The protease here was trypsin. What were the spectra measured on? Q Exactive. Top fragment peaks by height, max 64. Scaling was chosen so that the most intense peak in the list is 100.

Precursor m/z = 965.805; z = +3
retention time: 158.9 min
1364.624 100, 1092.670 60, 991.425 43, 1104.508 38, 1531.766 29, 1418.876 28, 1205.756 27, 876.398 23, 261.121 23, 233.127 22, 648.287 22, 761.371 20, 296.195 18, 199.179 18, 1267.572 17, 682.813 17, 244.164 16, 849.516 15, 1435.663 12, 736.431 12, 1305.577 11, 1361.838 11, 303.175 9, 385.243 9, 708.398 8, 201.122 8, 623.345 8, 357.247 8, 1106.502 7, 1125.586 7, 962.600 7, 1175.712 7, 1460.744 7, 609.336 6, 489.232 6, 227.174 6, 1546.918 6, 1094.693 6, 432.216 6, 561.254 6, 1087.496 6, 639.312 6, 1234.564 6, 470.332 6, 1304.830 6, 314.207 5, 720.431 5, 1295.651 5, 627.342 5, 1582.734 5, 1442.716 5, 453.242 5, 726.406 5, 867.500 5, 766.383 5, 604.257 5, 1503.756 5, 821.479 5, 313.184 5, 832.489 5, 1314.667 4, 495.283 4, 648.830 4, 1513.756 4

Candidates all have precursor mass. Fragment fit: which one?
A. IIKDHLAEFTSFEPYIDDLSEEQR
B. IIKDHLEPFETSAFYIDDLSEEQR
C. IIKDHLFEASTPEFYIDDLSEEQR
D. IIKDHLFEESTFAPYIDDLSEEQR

Which one? D, IIKDHLFEESTFAPYIDDLSEEQR. Totals of matched b and y ions: 15 for A, 11 for B, 12 for C and 20 for D.

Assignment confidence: confident, 99%
Peak identities:
| m/z | ion |
|---|---|
| 303.18 | y2 |
| 432.22 | y3 |
| 561.25 | y4 |
| 648.29 | y5 |
| 761.37 | y6 |
| 876.40 | y7 |
| 991.43 | y8 |
| 1104.51 | y9 |
| 1267.57 | y10 |
| 1364.62 | y11 |
| 682.81 | y11++ |
| 1435.66 | y12 |
| 1582.73 | y13 |
| 227.17 | b2 |
| 720.43 | b6 |
| 867.50 | b7 |
| 1125.59 | b9 |
| 1460.74 | b12 |
| 1531.77 | b13 |
| 766.38 | b13++ |
| 1295.65 | b11-H2O |
| 1442.72 | b12-H2O |
| 1513.76 | b13-H2O |
| 199.18 | a2 |
| 233.13 | internal PY-CO |
| 261.12 | internal PY |
| 489.23 | internal PYID |
| 604.26 | internal PYIDD |
Probably co-isolated: VTIAQGGVLPNIQAVLLPK, 2+, precursor 966.09. Ions: b2 201.12, y2 244.16, b3 314.21, y3 357.25, b4 385.24, y4 470.33, b7 627.34, b8 726.41, y10 1092.67, y11 1205.76, y13 1361.84, y15 1546.92